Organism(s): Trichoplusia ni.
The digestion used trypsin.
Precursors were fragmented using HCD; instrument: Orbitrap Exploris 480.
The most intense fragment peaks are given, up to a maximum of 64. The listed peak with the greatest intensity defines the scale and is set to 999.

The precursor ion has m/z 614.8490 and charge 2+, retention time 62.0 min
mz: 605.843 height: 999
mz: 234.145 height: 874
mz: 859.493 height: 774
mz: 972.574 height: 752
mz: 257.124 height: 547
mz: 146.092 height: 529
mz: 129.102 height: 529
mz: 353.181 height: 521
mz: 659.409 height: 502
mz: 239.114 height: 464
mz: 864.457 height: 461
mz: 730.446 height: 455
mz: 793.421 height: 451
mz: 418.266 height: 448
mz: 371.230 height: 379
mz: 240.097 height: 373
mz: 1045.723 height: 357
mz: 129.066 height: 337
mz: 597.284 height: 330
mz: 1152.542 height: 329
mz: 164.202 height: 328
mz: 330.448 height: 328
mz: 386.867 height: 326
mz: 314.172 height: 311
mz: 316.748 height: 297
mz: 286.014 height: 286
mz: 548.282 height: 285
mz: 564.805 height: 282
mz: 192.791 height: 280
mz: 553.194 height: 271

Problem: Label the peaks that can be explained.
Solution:
234.145 y2 +SK
418.266 y4 +AI
659.409 y6 +LQ
730.446 y7 +A
859.493 y8 +E
972.574 y9 +I
257.124 b2 +QQ
129.102 y1-H2O
239.114 b2-H2O
240.097 b2-NH3
353.181 b3-NH3
793.421 b7-H2O
864.457 b8-H2O
605.843 precursor-H2O++
314.172 internal-IEA

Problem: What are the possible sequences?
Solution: QQIEALQAISK
Probability: 99%

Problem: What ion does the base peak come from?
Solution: That peak, m/z 605.843, is precursor-H2O++: the whole peptide after loss of water.

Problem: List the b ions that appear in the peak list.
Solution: b2.